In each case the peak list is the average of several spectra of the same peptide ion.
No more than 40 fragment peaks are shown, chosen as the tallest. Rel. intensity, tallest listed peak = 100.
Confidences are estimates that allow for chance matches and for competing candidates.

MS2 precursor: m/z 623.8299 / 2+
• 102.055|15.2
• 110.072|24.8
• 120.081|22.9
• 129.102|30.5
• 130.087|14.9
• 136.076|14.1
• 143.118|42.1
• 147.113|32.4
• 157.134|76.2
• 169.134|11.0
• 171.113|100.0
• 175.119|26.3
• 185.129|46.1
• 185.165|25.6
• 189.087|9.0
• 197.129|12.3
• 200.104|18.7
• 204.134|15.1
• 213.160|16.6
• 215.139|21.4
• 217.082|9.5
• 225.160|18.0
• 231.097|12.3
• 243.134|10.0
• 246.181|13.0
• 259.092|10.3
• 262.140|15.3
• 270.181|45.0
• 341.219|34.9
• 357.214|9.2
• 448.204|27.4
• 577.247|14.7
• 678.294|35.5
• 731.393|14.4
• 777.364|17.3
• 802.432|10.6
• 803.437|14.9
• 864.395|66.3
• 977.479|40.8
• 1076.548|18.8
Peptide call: VAVLSVTEGEDK (0.99)
Formula: C53H91N13O21; Calculated mass: 1245.6452 Da; Bond coverage: 9 of 11; Organism: Escherichia coli; Residues whose order the peaks leave open: V1-A2, G9-E10
Fragment matches: 171.113 = b2, 864.395 = y8, 270.181 = b3, 143.118 = a2, 977.479 = y9, 678.294 = y6, 147.113 = y1, 129.102 = y1-H2O, 448.204 = y4, 185.165 = int. VL-CO, 1076.548 = y10, 777.364 = y7, 213.160 = int. VL, 262.140 = y2, 102.055 = Imm-E, 130.087 = y1-NH3, 577.247 = y5, 231.097 = int. TE

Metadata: The sample originates from Escherichia coli. Dissociation method: HCD.